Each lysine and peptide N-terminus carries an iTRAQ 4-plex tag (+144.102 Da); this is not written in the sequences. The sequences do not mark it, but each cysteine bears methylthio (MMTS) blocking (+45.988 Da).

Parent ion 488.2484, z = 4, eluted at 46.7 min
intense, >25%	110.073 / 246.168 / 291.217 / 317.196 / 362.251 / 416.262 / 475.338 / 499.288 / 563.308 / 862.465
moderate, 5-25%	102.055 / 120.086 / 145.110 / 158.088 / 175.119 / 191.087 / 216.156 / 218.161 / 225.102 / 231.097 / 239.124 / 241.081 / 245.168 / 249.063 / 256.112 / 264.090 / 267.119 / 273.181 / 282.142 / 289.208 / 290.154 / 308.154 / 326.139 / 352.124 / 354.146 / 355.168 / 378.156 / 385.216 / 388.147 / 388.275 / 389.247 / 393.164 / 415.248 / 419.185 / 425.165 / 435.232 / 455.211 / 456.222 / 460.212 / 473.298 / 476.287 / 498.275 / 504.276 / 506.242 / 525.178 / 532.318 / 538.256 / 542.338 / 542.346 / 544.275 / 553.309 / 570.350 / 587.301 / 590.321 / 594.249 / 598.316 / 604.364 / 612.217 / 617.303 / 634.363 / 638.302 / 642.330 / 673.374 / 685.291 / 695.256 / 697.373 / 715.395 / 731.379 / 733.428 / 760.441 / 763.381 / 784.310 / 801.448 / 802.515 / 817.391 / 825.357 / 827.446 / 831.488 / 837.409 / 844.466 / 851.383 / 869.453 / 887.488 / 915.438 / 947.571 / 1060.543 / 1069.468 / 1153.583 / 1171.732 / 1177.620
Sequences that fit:
1. TAVM(+15.99)AETSHEEELAK (99%)
Error: -0.5 ppm
Matched intensity: 41%
Bond coverage: 9 of 14
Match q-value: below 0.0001
Protein: DUF1641 domain-containing protein (DN052_09355, A0A2W1K283)
Residues: 2-16
Protein's organism: Acidithiobacillus ferrooxidans
Precursor neutral mass: 1948.964 Da
Residues whose order the peaks leave open: T1-A2, A5-E6, T7-H9
Matched peaks:
* 102.055 = imm E
* 110.073 = imm H
* 145.110 = cleaved tag
* 218.161 = a1
* 291.217 = y1
* 317.196 = b2
* 362.251 = y2
* 388.275 = a3
* 416.262 = b3
* 475.338 = y3
* 563.308 = b4
* 733.428 = y5
* 763.381 = b6
* 817.391 = y13++
* 844.466 = y6-H2O
* 862.465 = y6

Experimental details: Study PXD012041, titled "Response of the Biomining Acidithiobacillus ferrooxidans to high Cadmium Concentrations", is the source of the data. organism=Acidithiobacillus ferrooxidans ATCC 53993. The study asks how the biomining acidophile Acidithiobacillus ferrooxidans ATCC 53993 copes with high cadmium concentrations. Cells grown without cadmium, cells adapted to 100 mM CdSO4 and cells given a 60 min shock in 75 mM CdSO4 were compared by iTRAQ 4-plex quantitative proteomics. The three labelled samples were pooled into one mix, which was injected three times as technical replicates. Conditions of this sample: strain: ATCC 53993; material: cells; itraq mix: control (114), adapted to 100 mM CdSO4 (115), 60 min shock in 75 mM CdSO4 (116). Proteins were subjected to digestion with trypsin. Instrument | TripleTOF 5600.